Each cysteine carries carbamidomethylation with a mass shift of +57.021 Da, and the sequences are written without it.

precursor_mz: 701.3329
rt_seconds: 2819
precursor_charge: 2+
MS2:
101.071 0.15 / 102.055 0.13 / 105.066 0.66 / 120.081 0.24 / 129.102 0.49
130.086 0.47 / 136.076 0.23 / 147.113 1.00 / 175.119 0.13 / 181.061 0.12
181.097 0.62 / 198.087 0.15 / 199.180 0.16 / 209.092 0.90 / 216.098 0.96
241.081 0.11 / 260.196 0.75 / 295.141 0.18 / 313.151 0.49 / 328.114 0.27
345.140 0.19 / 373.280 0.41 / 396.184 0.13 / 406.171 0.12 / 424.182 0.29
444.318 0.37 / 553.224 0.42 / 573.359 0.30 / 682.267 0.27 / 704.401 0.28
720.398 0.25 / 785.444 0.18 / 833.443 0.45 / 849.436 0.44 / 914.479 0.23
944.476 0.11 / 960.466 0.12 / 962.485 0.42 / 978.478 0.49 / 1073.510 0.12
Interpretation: (pyro)-QPSQEEM(ox)EALLK
Reliability: 0.99
Modifications: cyclisation to pyroglutamate on the N-terminus and oxidation on M7 | Theoretical neutral mass: 1400.6493 Da | Cleavages seen: 9 of 11 | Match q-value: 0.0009 | Source protein: Alcohol dehydrogenase, iron-dependent (HMP0721_2053, E6MJ68) | Measured neutral mass: 1400.651 Da
Annotated peaks: 101.071 is imm. Q | 102.055 is imm. E | 129.102 is y(1)-H2O+ | 130.086 is y(1)-NH3+ | 147.113 is y(1)+ | 181.097 is a(2)+ | 198.087 is int. SQ-H2O | 209.092 is b(2)+ | 216.098 is int. SQ | 260.196 is y(2)+ | 295.141 is int. PSQ-H2O | 313.151 is int. PSQ | 345.140 is int. SQE | 373.280 is y(3)+ | 396.184 is a(4)+ | 406.171 is b(4)-H2O+ | 424.182 is b(4)+ | 444.318 is y(4)+ | 553.224 is b(5)+ | 573.359 is y(5)+ | 682.267 is b(6)+ | 720.398 is y(6)+ | 785.444 is y(7)-CH4SO+ | 849.436 is y(7)+ | 914.479 is y(8)-CH4SO+ | 960.466 is y(8)-H2O+ | 978.478 is y(8)+

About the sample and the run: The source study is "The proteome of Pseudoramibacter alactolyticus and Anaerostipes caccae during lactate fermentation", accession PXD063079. Organisms in this study: Anaerostipes caccae and Pseudoramibacter alactolyticus. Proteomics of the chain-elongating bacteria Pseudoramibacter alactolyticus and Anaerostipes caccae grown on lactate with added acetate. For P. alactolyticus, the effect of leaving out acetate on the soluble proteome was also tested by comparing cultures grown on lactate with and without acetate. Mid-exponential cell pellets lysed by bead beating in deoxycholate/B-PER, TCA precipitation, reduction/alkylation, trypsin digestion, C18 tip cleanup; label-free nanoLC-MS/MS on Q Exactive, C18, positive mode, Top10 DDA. Sample details: material: cells; time: mid-exponential phase. Digest: trypsin. For these measurements the instrument was Q Exactive and fragmentation was done by HCD.